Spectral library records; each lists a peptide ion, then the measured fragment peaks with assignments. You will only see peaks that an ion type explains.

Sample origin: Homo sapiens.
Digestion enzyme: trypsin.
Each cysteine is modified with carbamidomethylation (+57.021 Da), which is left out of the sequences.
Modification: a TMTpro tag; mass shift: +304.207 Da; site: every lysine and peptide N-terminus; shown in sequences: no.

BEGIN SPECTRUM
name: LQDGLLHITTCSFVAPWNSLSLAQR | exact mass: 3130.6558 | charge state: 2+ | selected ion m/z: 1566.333
944.57:100 = b6
831.49:98 = b5
1172.62:75 = y10 isotope
661.38:66 = b3
1171.62:66 = y10
418.30:53 = b1
718.40:49 = b4
1243.66:47 = y11 isotope
803.49:47 = a5
1081.63:46 = b7
1242.66:41 = y11
390.30:34 = a1
175.12:23 = y1
1053.63:22 = a7
1837.90:21 = y16 isotope
305.21:19 = intact tag
1937.94:19 = y17
574.33:18 = y5
546.36:18 = b2
1341.72:17 = y12
1836.90:16 = y16
916.58:15 = a6
1194.71:15 = b8
687.41:14 = y6
1576.83:14 = y14 isotope
1736.86:13 = y15 isotope
398.18:13 = internal PWN
251.15:12 = internal LH
1154.60:11 = y10-NH3
1575.82:11 = y14
485.21:10 = internal PWNS
774.45:10 = y7
871.46:10 = y8-NH3
888.49:9 = y8
1225.64:9 = y11-NH3
421.25:9 = internal GLLH
286.15:7 = y2-NH3
284.14:7 = internal PW
223.15:7 = internal LH-CO
1153.61:7 = y10-H2O
1735.86:7 = y15
1166.72:6 = a8
1075.57:6 = y9 isotope
374.22:6 = y3
256.14:6 = internal PW-CO
1063.62:6 = b7-H2O
813.93:5 = b12-NH3++
159.09:5 = imm. W
1074.57:5 = y9
END SPECTRUM
Probability correct: 99%

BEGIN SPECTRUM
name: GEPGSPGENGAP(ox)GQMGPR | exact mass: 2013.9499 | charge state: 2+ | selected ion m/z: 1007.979
1524.68:100 = y16
1283.58:67 = y13
491.28:49 = b2
1000.46:41 = y10
463.28:32 = a2
758.36:29 = y7
362.23:26 = b1
886.42:24 = y9
741.33:21 = y7-NH3
1507.66:21 = y16-NH3
299.13:21 = internal P(ox)GQ
732.38:20 = b5
1427.63:15 = y15
329.19:15 = y3
704.39:14 = a5
983.43:13 = y10-NH3
1370.61:12 = y14
645.35:12 = b4
1187.53:12 = y12 isotope
1266.55:12 = y13-NH3
1186.53:11 = y12
1015.49:10 = b8
1257.60:9 = b11
175.12:9 = y1
255.14:9 = y2-NH3
460.23:8 = y4
829.39:7 = y8
242.11:7 = internal PGS
526.22:7 = internal PGENGA
1506.67:6 = y16-H2O
714.37:6 = b5-H2O
272.17:6 = y2
1129.50:5 = y11
1229.60:5 = a11
443.21:5 = y4-NH3
312.17:5 = y3-NH3
284.12:5 = internal EPG
END SPECTRUM
Probability correct: 85%
Alternative assignments: GEPGSPGENGAPGQM(ox)GPR, probability 15%

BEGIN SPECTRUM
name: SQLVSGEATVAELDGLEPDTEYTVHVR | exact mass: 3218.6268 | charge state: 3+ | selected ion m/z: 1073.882
1217.60:100 = y10 isotope
732.46:91 = b4
1216.59:72 = y10
633.39:50 = b3
1004.51:34 = y8
1159.63:27 = b9-H2O
520.30:27 = b2
819.49:21 = b5
1005.56:20 = b7
1076.59:18 = b8
774.43:17 = y6
1631.77:16 = y14 isotope
1178.64:16 = b9 isotope
274.10:16 = internal SGE
1177.64:15 = b9
876.51:14 = b6
1515.74:12 = y13
1345.64:12 = y11
1630.77:9 = y14
175.12:9 = y1
392.25:8 = b1
605.39:8 = a3
611.36:8 = y5
187.07:7 = internal GE
411.24:7 = y3
237.13:7 = internal VH
394.22:7 = y3-NH3
274.19:7 = y2
201.12:7 = internal TV
1259.69:7 = b10-H2O isotope
201.09:6 = internal EA
305.21:6 = intact tag
704.46:6 = a4
173.09:6 = internal AT
213.09:6 = internal PD
1347.73:5 = b11
1258.69:5 = b10-H2O
END SPECTRUM
Probability correct: 99%

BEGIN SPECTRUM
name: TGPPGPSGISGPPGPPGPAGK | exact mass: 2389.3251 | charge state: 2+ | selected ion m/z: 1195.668
927.56:100 = y7
830.50:60 = y6
1179.69:58 = y10 isotope
984.58:46 = y8
1178.68:41 = y10
676.43:40 = y4
508.34:34 = y2
463.28:33 = b2
1082.63:32 = y9 isotope
1081.63:32 = y9
733.45:31 = y5
406.26:30 = b1
1213.66:29 = b11 isotope
714.41:26 = b5
955.52:25 = b8
1236.71:24 = y11 isotope
1212.65:23 = b11
451.32:22 = y1
560.34:20 = b3
1068.60:17 = b9
1156.63:16 = b10 isotope
1235.71:16 = y11
305.21:13 = intact tag
1155.63:13 = b10
252.13:12 = internal GPP
1040.60:12 = a9
898.49:8 = b7
870.50:8 = a7
1322.74:8 = y12
445.27:8 = b2-H2O
396.19:7 = internal PGPSG
493.24:7 = internal PPGPSG
1127.63:6 = a10
378.27:6 = a1
937.50:6 = b8-H2O
309.15:6 = internal GPPG
406.21:5 = internal PGPPG
END SPECTRUM
Probability correct: 99%

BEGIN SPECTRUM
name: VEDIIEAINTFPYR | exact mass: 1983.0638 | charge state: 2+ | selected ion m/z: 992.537
648.35:100 = b3
761.43:69 = b4
981.51:60 = y8
418.21:59 = y3-NH3
1336.72:54 = y11
305.21:43 = intact tag
1075.60:39 = b7 isotope
404.28:35 = b1
175.12:34 = y1
376.29:34 = a1
435.23:33 = y3
1003.56:31 = b6
1074.60:30 = b7
874.52:26 = b5
1110.56:21 = y9
582.30:20 = y4
1580.79:18 = y13
1223.64:17 = y10
533.32:15 = b2
797.39:15 = y6
683.35:14 = y5
1435.73:13 = y12-NH3 isotope
1451.75:13 = y12
910.48:12 = y7
780.37:12 = y6-NH3
565.28:12 = y4-NH3
314.17:12 = internal IEA
321.15:12 = y2-NH3
1434.73:10 = y12-NH3
END SPECTRUM
Probability correct: 99%

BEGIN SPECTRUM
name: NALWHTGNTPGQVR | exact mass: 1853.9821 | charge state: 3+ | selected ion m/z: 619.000
490.29:100 = b2
603.38:99 = b3
159.09:61 = imm. W
929.48:59 = y9
419.26:43 = b1
828.43:40 = y8
556.32:31 = y5
789.46:24 = b4
175.12:21 = y1
1066.54:20 = y10
575.38:17 = a3
462.30:17 = a2
761.46:16 = a4
283.14:14 = internal PGQ
274.19:12 = y2
539.29:12 = y5-NH3
324.14:10 = internal WH
239.11:9 = internal HT
1252.62:9 = y11
1048.53:8 = y10-H2O
771.41:7 = y7
158.09:7 = y1-NH3
754.38:5 = y7-NH3
459.27:5 = y4
382.21:5 = internal PGQV
641.34:5 = b9-H2O++
END SPECTRUM
Probability correct: 99%